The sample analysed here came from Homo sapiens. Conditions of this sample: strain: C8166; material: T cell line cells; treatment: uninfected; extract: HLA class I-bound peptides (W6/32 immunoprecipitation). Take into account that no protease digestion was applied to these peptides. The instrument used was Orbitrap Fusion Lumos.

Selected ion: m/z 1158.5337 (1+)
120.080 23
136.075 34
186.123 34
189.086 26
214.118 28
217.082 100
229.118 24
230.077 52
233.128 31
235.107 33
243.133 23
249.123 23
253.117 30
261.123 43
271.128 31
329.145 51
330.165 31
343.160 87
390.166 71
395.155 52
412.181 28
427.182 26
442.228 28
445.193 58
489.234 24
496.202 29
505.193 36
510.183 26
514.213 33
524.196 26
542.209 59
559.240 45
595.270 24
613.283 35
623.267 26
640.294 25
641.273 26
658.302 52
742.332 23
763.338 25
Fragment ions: 217.082 -> b2 | 343.160 -> internal-LDN | 542.209 -> b5-NH3 | 445.193 -> b4 | 658.302 -> b6 | 329.145 -> internal-DNV | 559.240 -> b5 | 235.107 -> y2-H2O | 330.165 -> b3 | 253.117 -> y2 | 442.228 -> internal-LDNV | 189.086 -> a2 | 641.273 -> b6-NH3 | 640.294 -> b6-H2O | 120.080 -> Imm-F | 742.332 -> b7-NH3
Peptide matches:
1) SELDNVTFSF (99%)
Mods: none; Molecular formula: C52H75N11O19; Precursor error: +2.0 ppm; Share of listed intensity explained: 47%; Cleavages seen: 6 of 9; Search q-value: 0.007; Species: Homo sapiens; Precursor neutral mass: 1157.526 Da; Residues whose order the peaks leave open: S1-E2, T7-F8, S9-F10